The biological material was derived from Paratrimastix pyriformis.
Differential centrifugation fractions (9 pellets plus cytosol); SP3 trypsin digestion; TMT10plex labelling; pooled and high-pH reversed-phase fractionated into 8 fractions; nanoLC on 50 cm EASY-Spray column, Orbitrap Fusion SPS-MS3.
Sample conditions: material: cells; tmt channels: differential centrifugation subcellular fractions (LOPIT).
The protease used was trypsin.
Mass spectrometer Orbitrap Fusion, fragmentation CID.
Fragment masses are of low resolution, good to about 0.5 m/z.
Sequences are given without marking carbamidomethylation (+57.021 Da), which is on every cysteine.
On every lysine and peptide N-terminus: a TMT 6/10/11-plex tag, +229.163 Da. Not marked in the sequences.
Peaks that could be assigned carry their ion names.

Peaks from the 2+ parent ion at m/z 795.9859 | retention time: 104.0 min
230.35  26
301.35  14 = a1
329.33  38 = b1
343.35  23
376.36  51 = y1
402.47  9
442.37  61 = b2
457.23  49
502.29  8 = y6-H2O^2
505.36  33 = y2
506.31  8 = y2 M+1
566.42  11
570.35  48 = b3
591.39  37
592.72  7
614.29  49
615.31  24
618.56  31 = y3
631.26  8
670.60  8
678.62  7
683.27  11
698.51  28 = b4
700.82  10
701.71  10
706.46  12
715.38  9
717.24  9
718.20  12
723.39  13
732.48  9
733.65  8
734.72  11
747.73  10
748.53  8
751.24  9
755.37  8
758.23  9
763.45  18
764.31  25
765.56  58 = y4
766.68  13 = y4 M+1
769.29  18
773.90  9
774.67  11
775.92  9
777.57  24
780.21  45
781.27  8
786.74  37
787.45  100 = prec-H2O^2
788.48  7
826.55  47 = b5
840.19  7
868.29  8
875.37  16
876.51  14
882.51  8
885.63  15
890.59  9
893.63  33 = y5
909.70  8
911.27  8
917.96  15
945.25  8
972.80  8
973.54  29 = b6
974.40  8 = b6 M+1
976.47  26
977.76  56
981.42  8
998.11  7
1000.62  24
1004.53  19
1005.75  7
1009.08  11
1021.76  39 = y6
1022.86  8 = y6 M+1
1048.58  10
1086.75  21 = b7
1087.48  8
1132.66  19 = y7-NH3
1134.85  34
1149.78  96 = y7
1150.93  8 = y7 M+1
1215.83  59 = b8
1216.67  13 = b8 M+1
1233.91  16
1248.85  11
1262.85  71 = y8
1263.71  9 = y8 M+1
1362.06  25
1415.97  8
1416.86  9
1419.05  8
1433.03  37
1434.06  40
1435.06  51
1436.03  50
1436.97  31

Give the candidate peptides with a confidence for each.
VLQQQFLEK
Certainty: 99%

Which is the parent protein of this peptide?
Conserved oligomeric Golgi complex subunit 4 (PAPYR_4903, A0ABQ8UP54), residues 2726 to 2734.

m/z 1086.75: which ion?
m/z 1086.75: b7, the first 7 residues (VLQQQFL), charge 1+.

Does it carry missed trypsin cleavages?
No missed cleavages.

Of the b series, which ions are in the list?
b1, b2, b3, b4, b5, b6, b7 and b8.